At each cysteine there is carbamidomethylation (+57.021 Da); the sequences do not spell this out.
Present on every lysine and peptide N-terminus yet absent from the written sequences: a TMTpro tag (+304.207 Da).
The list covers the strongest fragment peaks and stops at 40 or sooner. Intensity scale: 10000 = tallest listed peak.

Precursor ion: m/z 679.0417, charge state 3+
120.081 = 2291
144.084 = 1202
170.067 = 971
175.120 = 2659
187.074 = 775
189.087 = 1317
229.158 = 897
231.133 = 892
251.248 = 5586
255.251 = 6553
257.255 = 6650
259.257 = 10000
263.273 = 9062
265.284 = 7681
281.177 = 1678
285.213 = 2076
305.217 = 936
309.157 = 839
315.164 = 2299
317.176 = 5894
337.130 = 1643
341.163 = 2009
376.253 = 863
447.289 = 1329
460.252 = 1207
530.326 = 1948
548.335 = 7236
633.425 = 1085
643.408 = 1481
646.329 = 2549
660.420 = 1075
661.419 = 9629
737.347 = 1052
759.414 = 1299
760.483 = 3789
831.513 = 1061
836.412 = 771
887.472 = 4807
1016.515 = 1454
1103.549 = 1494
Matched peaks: 175.120 y1 | 460.252 y4 | 646.329 y5 | 759.414 y6 | 887.472 y8 | 1016.515 y9 | 1103.549 y10 | 376.253 b1 | 447.289 b2 | 548.335 b3 | 661.419 b4 | 760.483 b5 | 530.326 b3-H2O | 643.408 b4-H2O | 633.425 a4
Potential peptides:
1. AATIVATSEGALWGLDR (confident)
Mass error: -1.9 ppm
Intensity explained: 36%
Bonds covered: 12 of 16
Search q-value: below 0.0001
Precursor neutral mass: 2034.103 Da
Order taken from the database: A6-T7, G10-A11, G14-D16

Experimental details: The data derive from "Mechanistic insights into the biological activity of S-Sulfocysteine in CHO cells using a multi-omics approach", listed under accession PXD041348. Origin (species): Cricetulus griseus. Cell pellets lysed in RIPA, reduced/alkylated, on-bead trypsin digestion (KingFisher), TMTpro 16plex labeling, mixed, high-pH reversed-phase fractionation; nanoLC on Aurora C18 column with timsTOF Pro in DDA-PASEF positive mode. Protease for the digest: trypsin. Recorded on timsTOF Pro.